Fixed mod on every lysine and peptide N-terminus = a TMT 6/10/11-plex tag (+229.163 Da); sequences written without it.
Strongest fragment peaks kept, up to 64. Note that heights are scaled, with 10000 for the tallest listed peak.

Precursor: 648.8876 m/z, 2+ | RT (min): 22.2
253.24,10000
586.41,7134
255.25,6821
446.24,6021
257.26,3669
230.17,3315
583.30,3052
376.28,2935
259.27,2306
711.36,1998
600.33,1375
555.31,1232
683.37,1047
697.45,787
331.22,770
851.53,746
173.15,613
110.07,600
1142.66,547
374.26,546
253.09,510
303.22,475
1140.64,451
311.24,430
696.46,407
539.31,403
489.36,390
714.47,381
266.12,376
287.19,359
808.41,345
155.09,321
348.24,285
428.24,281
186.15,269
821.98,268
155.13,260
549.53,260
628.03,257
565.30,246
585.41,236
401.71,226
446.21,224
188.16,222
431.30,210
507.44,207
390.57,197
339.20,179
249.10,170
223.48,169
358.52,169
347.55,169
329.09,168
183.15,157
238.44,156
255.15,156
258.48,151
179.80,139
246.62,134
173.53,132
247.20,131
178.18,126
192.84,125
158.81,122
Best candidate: TDHQPIK
Certainty: 98%
Formula: C52[13C]8H99N13[15N]2O16 | Monoisotopic mass: 1295.7603 Da | Share of listed intensity explained: 50% | Cleavages seen: 6 of 6 | Neutral mass: 1295.761 Da
Assigned peaks: {"y1 +K": 376.28, "y2 +I": 489.36, "y3 +P": 586.41, "y4 +Q": 714.47, "y5 +H": 851.53, "b1 +T": 331.22, "b2 +D": 446.24, "b3 +H": 583.30, "b4 +Q": 711.36, "b5 +P": 808.41, "y4-H2O": 696.46, "y4-NH3": 697.45, "b2-H2O": 428.24, "b3-H2O": 565.30, "a1": 303.22, "a3": 555.31, "a4": 683.37, "int(DH)": 253.09, "int(HQ)": 266.12, "int(QPI)": 339.20, "imm(H)": 110.07, "intact tag": 230.17}

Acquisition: Sample origin: Lathyrus oleraceus subsp. oleraceus. Experimental condition: material: seed protein isolate. Protein digestion was performed with trypsin. The instrument used was Q Exactive.